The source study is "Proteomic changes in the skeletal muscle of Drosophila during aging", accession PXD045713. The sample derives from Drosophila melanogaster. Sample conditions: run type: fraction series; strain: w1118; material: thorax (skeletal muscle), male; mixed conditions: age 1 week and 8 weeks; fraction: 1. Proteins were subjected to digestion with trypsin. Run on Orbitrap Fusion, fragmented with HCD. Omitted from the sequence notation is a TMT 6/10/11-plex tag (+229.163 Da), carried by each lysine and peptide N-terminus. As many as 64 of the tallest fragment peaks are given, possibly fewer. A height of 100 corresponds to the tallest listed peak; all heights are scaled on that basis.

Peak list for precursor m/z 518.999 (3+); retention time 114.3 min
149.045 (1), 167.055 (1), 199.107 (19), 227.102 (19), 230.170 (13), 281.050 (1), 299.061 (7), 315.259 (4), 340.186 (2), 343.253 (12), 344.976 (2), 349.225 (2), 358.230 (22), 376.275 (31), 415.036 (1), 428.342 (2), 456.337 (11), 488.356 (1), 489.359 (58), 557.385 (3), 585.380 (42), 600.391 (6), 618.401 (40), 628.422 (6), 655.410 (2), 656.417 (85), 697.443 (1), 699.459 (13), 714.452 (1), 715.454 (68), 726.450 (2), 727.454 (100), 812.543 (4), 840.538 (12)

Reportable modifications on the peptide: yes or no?
No reportable modification.

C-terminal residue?
K = lysine.

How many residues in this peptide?
The peptide is 10 residues long.

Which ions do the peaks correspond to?
199.107 -> internal PE-CO | 227.102 -> internal PE | 230.170 -> tag ion | 315.259 -> a1 | 340.186 -> internal IPE | 343.253 -> b1 | 349.225 -> y4-H2O++ | 358.230 -> y4++ | 376.275 -> y1 | 428.342 -> a2 | 456.337 -> b2 | 489.359 -> y2 | 557.385 -> a3 | 585.380 -> b3 | 600.391 -> y3-H2O | 618.401 -> y3 | 628.422 -> a4 | 656.417 -> b4 | 697.443 -> y4-H2O | 699.459 -> a5 | 715.454 -> y4 | 727.454 -> b5 | 812.543 -> a6 | 840.538 -> b6

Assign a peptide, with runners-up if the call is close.
* LLEAAIPELK (99%)